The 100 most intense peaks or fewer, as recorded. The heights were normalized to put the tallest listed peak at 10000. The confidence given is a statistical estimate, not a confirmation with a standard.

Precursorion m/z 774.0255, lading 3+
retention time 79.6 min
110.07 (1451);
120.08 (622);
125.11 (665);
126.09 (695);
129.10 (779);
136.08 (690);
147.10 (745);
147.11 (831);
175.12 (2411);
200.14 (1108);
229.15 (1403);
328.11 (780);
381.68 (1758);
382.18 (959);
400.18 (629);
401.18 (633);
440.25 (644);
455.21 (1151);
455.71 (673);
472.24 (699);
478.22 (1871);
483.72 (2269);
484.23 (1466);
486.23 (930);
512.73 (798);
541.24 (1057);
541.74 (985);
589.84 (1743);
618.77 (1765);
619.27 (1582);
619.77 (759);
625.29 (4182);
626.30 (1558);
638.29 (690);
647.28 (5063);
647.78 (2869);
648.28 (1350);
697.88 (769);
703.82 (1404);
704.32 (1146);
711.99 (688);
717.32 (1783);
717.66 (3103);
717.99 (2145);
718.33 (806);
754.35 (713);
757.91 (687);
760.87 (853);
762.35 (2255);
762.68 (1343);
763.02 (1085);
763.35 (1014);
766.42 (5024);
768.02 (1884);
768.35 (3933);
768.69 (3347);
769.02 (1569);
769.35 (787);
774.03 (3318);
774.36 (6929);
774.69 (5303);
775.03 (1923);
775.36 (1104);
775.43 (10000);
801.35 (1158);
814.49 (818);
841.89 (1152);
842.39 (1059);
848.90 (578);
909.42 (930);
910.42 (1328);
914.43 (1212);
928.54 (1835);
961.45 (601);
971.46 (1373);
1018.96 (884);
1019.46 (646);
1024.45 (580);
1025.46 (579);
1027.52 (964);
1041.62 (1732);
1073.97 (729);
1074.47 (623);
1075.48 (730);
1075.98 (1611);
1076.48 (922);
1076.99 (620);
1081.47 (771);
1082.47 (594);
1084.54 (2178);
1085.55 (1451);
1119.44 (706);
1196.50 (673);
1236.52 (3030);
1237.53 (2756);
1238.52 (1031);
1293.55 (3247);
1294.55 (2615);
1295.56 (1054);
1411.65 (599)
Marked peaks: y_8 (971.46), y_12 (1411.65), b_7 (762.35), b_7^2 (381.68), b_8 (909.42), b_8^2 (455.21), b_9 (1024.45), b_9^2 (512.73), b_13^2 (768.35), parent-18^3 (768.02), parent^3 (774.03), immonium F (120.08), b_7^2 M+1 (382.18), b_8^2 M+1 (455.71), b_7 M+1 (763.35), parent^3 M+1 (774.36), parent^3 M+2 (774.69), parent^3 M+3 (775.03), b_9 M+1 (1025.46)
Putative peptide: SSSWRSAFDVPEWVDPNVQN (very weak, 30%) or other (moderate, 70%)
Neutral mass: 2319.055 Da

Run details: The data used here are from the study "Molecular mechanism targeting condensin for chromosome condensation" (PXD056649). The sample under study is from Saccharomyces cerevisiae. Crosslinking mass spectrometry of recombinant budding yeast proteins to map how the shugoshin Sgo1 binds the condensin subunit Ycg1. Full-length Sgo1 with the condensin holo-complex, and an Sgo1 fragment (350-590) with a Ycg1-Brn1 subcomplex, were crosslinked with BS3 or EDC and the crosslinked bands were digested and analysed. Sample details: material: recombinant Sgo1 (350-590) with Ycg1 (6-932, delta 499-555)-Brn1 (384-529); treatment: BS3 crosslinking; extract: gel band, trypsin digest. Proteins were proteolysed with trypsin. What were the spectra measured on? Orbitrap Fusion Lumos.